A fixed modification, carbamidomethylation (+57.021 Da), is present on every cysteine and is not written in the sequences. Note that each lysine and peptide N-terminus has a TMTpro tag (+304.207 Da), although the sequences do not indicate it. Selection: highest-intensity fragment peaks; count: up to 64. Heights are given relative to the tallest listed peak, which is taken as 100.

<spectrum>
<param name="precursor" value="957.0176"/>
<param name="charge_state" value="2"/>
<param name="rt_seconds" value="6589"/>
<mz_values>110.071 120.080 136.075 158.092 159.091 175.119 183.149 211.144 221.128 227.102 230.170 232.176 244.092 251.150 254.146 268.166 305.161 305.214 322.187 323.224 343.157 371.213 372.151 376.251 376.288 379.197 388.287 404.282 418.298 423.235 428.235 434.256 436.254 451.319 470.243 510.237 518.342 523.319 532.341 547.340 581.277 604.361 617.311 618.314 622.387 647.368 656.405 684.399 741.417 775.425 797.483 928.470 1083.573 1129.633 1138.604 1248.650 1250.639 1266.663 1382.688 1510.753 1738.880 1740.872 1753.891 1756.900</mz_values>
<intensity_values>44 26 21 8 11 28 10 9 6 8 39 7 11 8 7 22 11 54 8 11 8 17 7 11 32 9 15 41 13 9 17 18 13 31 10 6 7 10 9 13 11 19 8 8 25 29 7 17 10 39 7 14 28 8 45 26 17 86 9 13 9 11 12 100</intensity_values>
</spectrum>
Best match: VQDQPLGMAFVTFR
Reliability: secure
Mods: only the fixed ones | Monoisotopic mass: 1912.0201 Da | Error: +0.3 ppm | Share of listed intensity explained: 42% | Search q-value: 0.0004 | Protein: Mechanosensitive cation channel TMEM63A (Tmem63a, Q91YT8) | Protein positions: 341-354 | Protein's organism: Mus musculus | Order not fixed by the main ion series: P5-L6, G7-V11
Explained peaks:
mz,ion
1266.66,y11
305.21,whole tag
1138.60,y10
404.28,b1
775.43,b4
376.29,a1
647.37,b3
175.12,y1
1248.65,y11-18
120.08,imm F
268.17,int(PLG)
928.47,y8
305.16,y2-17
470.24,int(PLGMA)
532.34,b2
423.24,y3
617.31,int(PLGMAF)
322.19,y2
158.09,y1-17
372.15,int(QDQ)

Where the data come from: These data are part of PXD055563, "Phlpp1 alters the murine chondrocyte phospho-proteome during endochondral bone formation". organism=Mus musculus. Recorded for this sample: material: chondrocytes; extract: total protein (unenriched); fraction: 01. The protease here was trypsin. Measured on Orbitrap Fusion Lumos.